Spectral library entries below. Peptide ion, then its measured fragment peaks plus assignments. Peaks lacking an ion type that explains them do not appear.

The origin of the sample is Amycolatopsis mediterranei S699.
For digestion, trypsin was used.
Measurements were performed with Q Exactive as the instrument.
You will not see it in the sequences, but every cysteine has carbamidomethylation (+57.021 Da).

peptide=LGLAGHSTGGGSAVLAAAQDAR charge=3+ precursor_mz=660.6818
* 143.081|26 "int. AA"
* 143.118|44 "a2"
* 157.133|80 "int. LA-CO"
* 159.077|43 "int. TG"
* 171.113|47 "b2"
* 175.119|98 "y1"
* 185.128|116 "int. LA"
* 185.165|59 "int. VL-CO"
* 213.160|41 "int. VL"
* 246.156|443 "y2"
* 284.197|98 "b3"
* 361.182|82 "y3"
* 489.241|370 "y4"
* 498.248|109 "b12++"
* 524.762|220 "b13-H2O++"
* 533.766|164 "b13++"
* 549.314|53 "b6"
* 560.278|520 "y5"
* 574.291|26 "b14-H2O++"
* 583.302|141 "b14++"
* 614.290|20 "y6-NH3"
* 631.315|803 "y6"
* 639.846|24 "b15++"
* 685.327|21 "y7-NH3"
* 702.352|999 "y7"
* 737.391|20 "b8"
* 815.436|619 "y8"
* 851.441|24 "b10"
* 908.459|77 "b11"
* 914.506|110 "y9"
* 977.481|110 "b12-H2O"
* 995.488|119 "b12"
* 1048.513|196 "b13-H2O"
* 1066.527|467 "b13"
* 1137.593|25 "a14"
* 1147.584|52 "b14-H2O"
* 1165.597|304 "b14"
Est. probability: 99%

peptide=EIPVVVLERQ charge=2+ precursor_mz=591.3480
* 84.045|130 "imm. E-H2O"
* 86.097|610 "imm. L/I"
* 101.071|35 "imm. Q"
* 102.055|28 "a1"
* 112.087|28 "imm. R-NH3"
* 129.066|29 "y1-H2O"
* 147.076|45 "y1"
* 215.139|999 "a2"
* 225.123|83 "b2-H2O"
* 243.133|156 "b2"
* 296.196|477 "int. PVV"
* 303.178|102 "y2"
* 322.176|29 "b3-H2O"
* 395.262|130 "int. PVVV"
* 421.245|36 "b4-H2O"
* 432.222|175 "y3"
* 470.284|46 "y8++"
* 545.303|349 "y4"
* 644.372|415 "y5"
* 743.440|549 "y6"
* 842.505|95 "y7"
* 939.556|143 "y8"
Est. probability: 99%

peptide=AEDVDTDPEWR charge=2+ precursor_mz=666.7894
* 102.055|130 "imm. E"
* 173.092|636 "a2"
* 175.119|171 "y1"
* 187.107|356 "int. DV-CO"
* 201.087|551 "b2"
* 215.102|95 "int. DV"
* 217.081|30 "int. DT"
* 227.065|29 "int. ED-H2O"
* 227.102|18 "int. PE"
* 245.077|111 "int. ED"
* 316.113|822 "b3"
* 330.128|34 "int. DVD"
* 344.173|26 "y2-NH3"
* 361.197|306 "y2"
* 387.186|139 "a4"
* 415.180|38 "b4"
* 570.274|36 "y4-NH3"
* 587.292|999 "y4"
* 702.320|72 "y5"
* 803.367|155 "y6"
* 901.377|75 "y7-NH3"
* 918.393|245 "y7"
* 1017.456|34 "y8"
* 1132.480|71 "y9"
Est. probability: 99%

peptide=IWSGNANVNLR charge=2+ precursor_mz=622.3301
* 86.097|381 "imm. L/I"
* 159.091|167 "imm. W"
* 175.118|101 "y1"
* 228.134|38 "int. NL"
* 272.177|238 "a2"
* 274.120|13 "int. WS"
* 288.202|18 "y2"
* 300.168|147 "b2"
* 402.246|65 "y3"
* 463.744|18 "y9-H2O++"
* 501.314|47 "y4"
* 557.277|19 "y10-NH3++"
* 615.356|96 "y5"
* 686.396|84 "y6"
* 800.438|80 "y7"
* 857.458|209 "y8"
* 926.467|21 "y9-H2O"
* 927.466|53 "y9-NH3"
* 944.490|999 "y9"
* 1130.575|71 "y10"
Est. probability: 99%